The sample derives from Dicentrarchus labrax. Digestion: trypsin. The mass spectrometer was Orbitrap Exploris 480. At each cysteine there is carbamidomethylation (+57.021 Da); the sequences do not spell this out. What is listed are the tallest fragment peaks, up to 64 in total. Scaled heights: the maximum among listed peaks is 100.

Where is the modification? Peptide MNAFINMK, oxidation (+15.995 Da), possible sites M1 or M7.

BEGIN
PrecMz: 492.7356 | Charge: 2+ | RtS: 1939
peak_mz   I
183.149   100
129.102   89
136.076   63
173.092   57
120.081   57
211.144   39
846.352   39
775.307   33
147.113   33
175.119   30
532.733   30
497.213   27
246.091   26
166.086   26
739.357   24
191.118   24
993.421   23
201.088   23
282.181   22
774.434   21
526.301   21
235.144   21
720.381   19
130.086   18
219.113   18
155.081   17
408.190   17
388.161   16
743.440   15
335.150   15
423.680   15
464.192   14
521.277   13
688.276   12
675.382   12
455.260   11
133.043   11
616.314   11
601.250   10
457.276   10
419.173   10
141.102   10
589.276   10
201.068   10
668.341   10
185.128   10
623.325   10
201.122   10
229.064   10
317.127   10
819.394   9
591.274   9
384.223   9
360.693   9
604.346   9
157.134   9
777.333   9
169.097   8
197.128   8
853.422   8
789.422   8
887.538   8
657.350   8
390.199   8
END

The site of modification is M7; the peptide is MNAFINM[Oxidation]K. It is M7, and not M1, that fits b2 at 246.091, y3 at 408.190 and b4 at 464.192.

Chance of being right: 99%
Ions assigned: 129.10 y1-H2O; 120.08 imm. F; 147.11 y1; 246.09 b2; 130.09 y1-NH3; 408.19 y3; 464.19 b4; 521.28 y4; 675.38 y6-CH4SO; 457.28 y4-CH4SO; 668.34 y5; 229.06 b2-NH3; 317.13 b3; 604.35 y5-CH4SO; 853.42 y7; 789.42 y7-CH4SO